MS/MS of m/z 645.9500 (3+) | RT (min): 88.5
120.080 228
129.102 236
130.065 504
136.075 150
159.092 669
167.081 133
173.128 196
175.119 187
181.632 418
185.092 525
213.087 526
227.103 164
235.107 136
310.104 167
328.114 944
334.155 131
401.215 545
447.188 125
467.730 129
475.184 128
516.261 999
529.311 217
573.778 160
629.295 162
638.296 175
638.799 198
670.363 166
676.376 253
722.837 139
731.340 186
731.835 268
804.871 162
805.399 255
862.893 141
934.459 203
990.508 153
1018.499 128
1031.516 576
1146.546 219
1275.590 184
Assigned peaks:
* 175.12 = y1
* 401.22 = y3
* 529.31 = y4
* 676.38 = y5
* 934.46 = y7
* 467.73 = y7²⁺
* 1031.52 = y8
* 516.26 = y8²⁺
* 1146.55 = y9
* 573.78 = y9²⁺
* 1275.59 = y10
* 638.30 = y10²⁺
* 731.34 = y11²⁺
* 804.87 = y12²⁺
* 213.09 = b2
* 328.11 = b3
* 475.18 = b4
* 629.30 = y10-H2O²⁺
* 310.10 = b3-H2O
* 185.09 = a2
* 447.19 = a4
* 227.10 = internal PE
* 334.16 = internal FW
* 120.08 = imm(F)
* 159.09 = imm(W)
* 638.80 = y10²⁺ isotope
* 731.84 = y11²⁺ isotope
Best hit: DPDFWEDPEEFKPER - very strong
Modifications: none; Formula: C88H118N20O30; Explained intensity: 75%; Cleavages seen: 11 of 14

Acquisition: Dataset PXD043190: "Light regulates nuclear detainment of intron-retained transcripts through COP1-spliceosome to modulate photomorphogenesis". organism=Arabidopsis thaliana. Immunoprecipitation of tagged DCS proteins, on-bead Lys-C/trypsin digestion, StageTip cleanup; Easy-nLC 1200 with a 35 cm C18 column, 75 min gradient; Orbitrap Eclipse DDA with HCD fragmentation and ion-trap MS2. Conditions of this sample: genotype: DCS2 overexpression (YFP tag); treatment: immunoprecipitation bait DCS2 (YFP tag). The sample was digested using trypsin. The data were collected using HCD fragmentation.